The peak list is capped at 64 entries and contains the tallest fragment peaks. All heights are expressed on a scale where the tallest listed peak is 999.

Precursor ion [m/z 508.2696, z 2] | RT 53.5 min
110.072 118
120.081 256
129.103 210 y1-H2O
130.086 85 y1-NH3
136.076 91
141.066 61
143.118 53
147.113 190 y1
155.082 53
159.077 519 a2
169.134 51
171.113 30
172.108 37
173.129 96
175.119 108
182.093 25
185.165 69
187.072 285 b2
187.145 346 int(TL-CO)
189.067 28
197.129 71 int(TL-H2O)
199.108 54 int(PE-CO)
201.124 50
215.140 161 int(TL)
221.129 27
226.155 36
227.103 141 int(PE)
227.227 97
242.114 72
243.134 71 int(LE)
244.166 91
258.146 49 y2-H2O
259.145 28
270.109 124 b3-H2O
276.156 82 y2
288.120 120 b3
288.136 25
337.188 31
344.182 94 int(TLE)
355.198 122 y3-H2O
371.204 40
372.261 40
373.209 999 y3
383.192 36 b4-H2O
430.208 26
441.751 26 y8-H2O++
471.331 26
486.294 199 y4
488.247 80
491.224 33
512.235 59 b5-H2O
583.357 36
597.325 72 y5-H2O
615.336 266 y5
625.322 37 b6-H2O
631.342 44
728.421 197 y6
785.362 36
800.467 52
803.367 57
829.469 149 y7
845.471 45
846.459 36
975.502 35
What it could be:
  DATLEIPEK (confidence 0.99)
Mass error: +1.3 ppm; Explained intensity: 69%; Bonds covered: 7 of 8; Species: Danio rerio

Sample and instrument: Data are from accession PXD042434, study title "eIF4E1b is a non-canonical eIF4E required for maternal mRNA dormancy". Sampled organism(s): Danio rerio. Proteins were digested with trypsin. Tandem mass spectra were obtained by HCD.